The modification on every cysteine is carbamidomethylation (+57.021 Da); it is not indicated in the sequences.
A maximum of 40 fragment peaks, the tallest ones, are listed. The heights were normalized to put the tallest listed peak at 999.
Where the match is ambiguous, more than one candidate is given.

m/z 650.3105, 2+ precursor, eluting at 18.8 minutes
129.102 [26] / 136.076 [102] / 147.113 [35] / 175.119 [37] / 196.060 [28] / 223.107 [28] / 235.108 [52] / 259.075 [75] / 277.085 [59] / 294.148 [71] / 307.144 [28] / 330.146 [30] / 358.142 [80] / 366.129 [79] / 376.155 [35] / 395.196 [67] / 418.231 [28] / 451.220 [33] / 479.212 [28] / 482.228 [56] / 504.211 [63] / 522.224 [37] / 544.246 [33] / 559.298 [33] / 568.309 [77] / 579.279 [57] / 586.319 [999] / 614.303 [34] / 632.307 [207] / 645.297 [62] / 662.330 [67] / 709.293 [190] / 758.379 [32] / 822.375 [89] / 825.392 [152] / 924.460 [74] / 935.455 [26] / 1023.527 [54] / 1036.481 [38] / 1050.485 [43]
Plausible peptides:
* EM(ox)VVYGNIACK [almost certain]
Elemental formula: C55H90N14O18S2; Cleavages seen: 6 of 10; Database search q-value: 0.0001; Neutral mass: 1298.606 Da
Peak assignments:
y1-18 129.102
imm. Y 136.076
y1 147.113
b2-18 259.075
b2 277.085
y2 307.144
b3-18 358.142
b3 376.155
y6-17 645.297
y6 662.330
y7 825.392
y8 924.460
y9 1023.527

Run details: Organism(s): Scophthalmus maximus. The sample: material: liver lipid droplets; time: 48 hours post-injection; treatment: PBS injection (control). Protein digestion was performed with trypsin. The fragmentation method was HCD, and the measurements were made on Q Exactive HF.